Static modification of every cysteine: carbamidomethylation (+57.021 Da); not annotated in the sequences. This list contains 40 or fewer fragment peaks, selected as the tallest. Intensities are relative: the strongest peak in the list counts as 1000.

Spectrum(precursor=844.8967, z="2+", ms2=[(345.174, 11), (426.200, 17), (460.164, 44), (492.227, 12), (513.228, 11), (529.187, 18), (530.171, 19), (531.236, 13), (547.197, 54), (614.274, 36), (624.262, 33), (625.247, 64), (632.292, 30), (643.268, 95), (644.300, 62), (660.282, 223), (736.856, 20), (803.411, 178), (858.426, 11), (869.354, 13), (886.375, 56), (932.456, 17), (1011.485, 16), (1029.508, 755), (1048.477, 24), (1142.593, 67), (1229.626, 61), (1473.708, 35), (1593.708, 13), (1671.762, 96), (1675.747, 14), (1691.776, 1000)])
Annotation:
492.227 → y4
803.411 → y6
932.456 → y7
1029.508 → y8
1142.593 → y9
1229.626 → y10
736.856 → y12^2
460.164 → b4
547.197 → b5
660.282 → b6
886.375 → b8
345.174 → y3-H2O
1011.485 → y8-H2O
529.187 → b5-H2O
530.171 → b5-NH3
869.354 → b8-NH3
Best candidate: SENESLPEPK[hydroxyisobutyryl]EESK, probability 0.85
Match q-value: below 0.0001
From protein: MICOS complex subunit Mic27 (Apool, Q78IK4)
Position in protein: 187-200
Order taken from the database: S1-E2, N3-E4, P9-K10, E11-K14

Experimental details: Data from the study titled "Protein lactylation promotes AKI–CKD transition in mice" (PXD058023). Source species: Mus musculus. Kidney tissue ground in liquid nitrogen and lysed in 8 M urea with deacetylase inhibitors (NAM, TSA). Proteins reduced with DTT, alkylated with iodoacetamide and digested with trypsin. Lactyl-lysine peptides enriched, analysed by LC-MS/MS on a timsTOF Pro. Sample conditions: material: kidney. Proteolysis was carried out with trypsin. The mass spectrometer used for acquisition was timsTOF Pro. Note that fragments of known charge are reported as if singly charged.